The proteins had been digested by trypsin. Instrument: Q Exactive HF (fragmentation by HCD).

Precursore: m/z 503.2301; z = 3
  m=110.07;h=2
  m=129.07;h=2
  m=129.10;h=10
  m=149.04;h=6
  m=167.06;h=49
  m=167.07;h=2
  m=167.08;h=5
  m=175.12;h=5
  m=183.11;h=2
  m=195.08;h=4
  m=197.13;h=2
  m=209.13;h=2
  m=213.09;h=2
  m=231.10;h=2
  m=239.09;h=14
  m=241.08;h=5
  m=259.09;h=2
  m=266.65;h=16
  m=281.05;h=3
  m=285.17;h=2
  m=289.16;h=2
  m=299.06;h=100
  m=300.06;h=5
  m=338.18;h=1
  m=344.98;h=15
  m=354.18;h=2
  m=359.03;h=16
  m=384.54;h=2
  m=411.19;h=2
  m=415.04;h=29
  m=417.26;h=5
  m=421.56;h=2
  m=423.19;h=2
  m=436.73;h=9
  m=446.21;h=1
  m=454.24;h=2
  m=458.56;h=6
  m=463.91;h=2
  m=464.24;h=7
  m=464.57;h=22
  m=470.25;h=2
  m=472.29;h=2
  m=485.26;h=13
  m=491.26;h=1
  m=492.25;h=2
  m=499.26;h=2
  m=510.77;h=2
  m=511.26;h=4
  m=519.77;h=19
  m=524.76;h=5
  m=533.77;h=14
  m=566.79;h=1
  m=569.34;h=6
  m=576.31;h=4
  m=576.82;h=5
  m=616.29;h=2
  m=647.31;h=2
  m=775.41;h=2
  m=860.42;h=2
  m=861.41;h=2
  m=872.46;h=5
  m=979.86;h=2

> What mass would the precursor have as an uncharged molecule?
That works out to 1506.668 Da: (m/z − 1.00728) × 3.

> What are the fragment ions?
175.12,y1
289.16,y2
417.26,y3
209.13,y3^2
266.65,y4^2
647.31,y5
775.41,y6
872.46,y7
436.73,y7^2
485.26,y8^2
259.09,b2
519.77,y9-98^2
576.31,y10-98^2
241.08,b2-18
231.10,a2
576.82,y10-98^2 isotope

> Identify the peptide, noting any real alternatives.
EEIS(+79.97)PPKDDKNR
Chance of being right: 99%